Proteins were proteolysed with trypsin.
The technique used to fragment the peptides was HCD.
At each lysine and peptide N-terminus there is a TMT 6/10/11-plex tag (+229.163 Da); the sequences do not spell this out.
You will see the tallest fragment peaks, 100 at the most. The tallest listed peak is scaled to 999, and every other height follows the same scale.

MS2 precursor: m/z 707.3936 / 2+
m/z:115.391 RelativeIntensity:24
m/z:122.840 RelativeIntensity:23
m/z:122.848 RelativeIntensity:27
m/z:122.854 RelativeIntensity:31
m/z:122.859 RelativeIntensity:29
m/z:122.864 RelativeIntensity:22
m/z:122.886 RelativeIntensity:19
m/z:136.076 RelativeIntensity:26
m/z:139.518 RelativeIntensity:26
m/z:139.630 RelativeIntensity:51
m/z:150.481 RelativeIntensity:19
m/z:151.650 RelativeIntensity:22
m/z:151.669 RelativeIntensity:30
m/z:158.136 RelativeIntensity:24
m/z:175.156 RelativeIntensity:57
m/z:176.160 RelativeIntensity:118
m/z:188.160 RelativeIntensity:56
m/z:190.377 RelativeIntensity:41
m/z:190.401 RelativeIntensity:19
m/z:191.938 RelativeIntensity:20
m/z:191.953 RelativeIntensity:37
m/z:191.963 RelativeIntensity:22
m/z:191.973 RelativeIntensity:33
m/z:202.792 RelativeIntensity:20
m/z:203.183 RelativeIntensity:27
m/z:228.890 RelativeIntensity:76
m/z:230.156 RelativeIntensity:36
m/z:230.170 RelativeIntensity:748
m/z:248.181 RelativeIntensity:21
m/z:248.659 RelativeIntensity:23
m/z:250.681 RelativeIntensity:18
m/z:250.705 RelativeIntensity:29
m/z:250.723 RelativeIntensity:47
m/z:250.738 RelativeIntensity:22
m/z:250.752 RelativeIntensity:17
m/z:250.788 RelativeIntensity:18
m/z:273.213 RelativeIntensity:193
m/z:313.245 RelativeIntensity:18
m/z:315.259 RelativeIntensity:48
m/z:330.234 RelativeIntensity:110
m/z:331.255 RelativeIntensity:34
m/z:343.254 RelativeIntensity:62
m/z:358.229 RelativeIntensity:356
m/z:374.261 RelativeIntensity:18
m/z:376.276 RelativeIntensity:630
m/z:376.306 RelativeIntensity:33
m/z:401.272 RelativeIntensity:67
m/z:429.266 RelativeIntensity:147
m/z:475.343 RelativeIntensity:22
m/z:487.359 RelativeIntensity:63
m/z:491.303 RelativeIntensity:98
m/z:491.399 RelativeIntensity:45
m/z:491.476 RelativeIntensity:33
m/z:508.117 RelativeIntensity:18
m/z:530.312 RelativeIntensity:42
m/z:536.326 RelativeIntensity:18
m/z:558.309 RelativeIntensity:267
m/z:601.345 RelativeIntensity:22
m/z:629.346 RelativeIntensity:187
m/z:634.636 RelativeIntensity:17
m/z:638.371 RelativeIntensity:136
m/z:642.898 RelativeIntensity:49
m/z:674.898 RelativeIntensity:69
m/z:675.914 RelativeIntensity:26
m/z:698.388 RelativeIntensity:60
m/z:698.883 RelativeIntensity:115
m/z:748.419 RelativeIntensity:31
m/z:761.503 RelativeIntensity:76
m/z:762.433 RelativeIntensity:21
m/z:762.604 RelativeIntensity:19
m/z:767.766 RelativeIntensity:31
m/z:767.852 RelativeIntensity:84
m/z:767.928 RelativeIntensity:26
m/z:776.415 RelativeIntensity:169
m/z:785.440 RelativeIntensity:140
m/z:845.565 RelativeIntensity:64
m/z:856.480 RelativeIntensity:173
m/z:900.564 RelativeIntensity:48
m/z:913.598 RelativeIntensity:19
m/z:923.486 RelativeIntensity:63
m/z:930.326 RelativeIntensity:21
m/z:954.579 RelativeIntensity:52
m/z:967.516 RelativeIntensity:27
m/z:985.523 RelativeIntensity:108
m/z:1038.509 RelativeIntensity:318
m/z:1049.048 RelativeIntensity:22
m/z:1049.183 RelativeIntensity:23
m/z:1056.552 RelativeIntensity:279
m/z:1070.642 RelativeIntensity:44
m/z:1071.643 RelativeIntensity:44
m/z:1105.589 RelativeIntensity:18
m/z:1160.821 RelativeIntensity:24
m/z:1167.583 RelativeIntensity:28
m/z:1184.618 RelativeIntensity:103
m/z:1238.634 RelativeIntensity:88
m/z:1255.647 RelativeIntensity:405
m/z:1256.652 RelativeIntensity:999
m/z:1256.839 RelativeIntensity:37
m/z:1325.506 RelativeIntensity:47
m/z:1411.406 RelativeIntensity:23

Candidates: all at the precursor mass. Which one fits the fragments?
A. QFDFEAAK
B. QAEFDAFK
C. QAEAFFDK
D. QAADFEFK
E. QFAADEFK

Choose C, QAEAFFDK.

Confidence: 99%
Peaks accounted for:
intact tag: 230.17
a1: 330.23
b1: 358.23
y1: 376.28
a2: 401.27
b2: 429.27
y2: 491.30
a3: 530.31
b3: 558.31
b4: 629.35
y3: 638.37
prec-H2O++: 698.39
prec-NH3++: 698.88
a5: 748.42
b5: 776.42
y4: 785.44
y5: 856.48
b6: 923.49
y6-H2O: 967.52
y6: 985.52
b7: 1038.51
y7: 1056.55